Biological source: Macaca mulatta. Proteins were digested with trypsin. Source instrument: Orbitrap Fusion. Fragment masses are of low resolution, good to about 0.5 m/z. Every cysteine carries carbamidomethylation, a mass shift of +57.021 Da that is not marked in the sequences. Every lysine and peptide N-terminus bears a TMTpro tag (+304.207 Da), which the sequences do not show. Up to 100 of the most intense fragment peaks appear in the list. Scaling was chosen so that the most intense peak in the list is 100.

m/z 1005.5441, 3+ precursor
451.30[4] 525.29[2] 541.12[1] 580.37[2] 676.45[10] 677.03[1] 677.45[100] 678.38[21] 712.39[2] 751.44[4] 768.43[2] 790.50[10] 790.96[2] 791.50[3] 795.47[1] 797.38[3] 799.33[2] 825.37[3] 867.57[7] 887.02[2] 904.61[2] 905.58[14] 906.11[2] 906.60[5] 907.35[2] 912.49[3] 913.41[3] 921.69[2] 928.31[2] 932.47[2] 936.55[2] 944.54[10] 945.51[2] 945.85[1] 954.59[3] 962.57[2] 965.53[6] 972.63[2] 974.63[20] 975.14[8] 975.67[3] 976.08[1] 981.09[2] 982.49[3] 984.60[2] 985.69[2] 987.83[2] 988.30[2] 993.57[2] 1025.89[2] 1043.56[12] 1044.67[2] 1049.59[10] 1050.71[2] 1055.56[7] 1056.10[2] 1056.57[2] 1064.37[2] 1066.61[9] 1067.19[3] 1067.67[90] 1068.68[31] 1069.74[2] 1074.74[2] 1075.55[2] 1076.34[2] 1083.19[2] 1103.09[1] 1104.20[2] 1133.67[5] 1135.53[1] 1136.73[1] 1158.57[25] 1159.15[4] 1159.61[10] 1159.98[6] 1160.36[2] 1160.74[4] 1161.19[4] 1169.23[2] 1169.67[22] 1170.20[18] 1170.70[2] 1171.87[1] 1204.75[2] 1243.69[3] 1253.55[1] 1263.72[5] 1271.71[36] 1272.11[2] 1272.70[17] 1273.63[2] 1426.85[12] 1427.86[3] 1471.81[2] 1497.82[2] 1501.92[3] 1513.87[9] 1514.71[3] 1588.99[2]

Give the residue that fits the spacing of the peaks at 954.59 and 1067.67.
Gap 113.08: leucine or isoleucine (L/I), residue mass 113.08.

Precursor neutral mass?
3013.610 Da, where the mass equals 3 times (m/z − 1.00728).

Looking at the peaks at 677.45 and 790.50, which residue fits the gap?
Gap of 113.05 observed, consistent with residue mass 113.08 for leucine or isoleucine (L/I).

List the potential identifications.
QGYDVSIPVYSPLSAEVDLPEK (almost certain, 99%)

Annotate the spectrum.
{"y1": 451.30, "y3": 677.45, "y3 iso1": 678.38, "b4": 768.43, "y4": 790.50, "b5": 867.57, "y5": 905.58, "b14^2": 906.11, "b6": 954.59, "y15^2": 974.63, "b7-H2O": 1049.59, "b7-H2O iso1": 1050.71, "b17^2": 1055.56, "b7": 1067.67, "b7 iso1": 1068.68, "y7": 1133.67, "b19^2": 1169.67, "y8": 1204.75, "b9": 1263.72, "b10": 1426.85, "b10 iso1": 1427.86, "y11": 1501.92, "b11": 1513.87, "b11 iso1": 1514.71, "y12": 1588.99}

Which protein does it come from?
Exostosin-2 (EXT2, A0A5F8AQY0), residues 363 to 384 (other genes whose proteins hold it: 1).